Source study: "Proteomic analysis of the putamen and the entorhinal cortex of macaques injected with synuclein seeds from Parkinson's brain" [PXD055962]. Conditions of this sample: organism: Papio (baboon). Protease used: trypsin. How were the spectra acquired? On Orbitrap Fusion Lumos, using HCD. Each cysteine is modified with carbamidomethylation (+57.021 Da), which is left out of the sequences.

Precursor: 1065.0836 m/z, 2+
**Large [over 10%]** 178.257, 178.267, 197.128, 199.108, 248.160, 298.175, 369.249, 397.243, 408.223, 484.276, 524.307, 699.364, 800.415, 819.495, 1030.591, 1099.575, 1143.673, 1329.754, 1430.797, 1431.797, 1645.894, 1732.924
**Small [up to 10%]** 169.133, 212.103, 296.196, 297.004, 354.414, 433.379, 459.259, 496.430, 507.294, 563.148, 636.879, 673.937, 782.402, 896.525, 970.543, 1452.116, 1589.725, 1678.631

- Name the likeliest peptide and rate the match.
  TPVVSSQTWLPNPVVYITK [0.99]

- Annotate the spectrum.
  169.133 internal-PV-CO, 197.128 internal-PV, 199.108 b2, 212.103 internal-PN, 248.160 y2, 296.196 internal-PVV, 298.175 b3, 369.249 a4, 397.243 b4, 408.223 internal-PNPV, 459.259 internal-PVVY, 484.276 b5, 507.294 internal-PNPVV, 524.307 y4, 699.364 b7, 782.402 b8-H2O, 800.415 b8, 819.495 y7, 1030.591 y9, 1099.575 b10, 1143.673 y10, 1329.754 y11, 1430.797 y12, 1431.797 y12 M+1, 1645.894 y14, 1732.924 y15

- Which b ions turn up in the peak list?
  b2, b3, b4, b5, b7, b8 and b10.

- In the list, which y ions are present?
  y2, y4, y7, y9, y10, y11, y12, y14 and y15.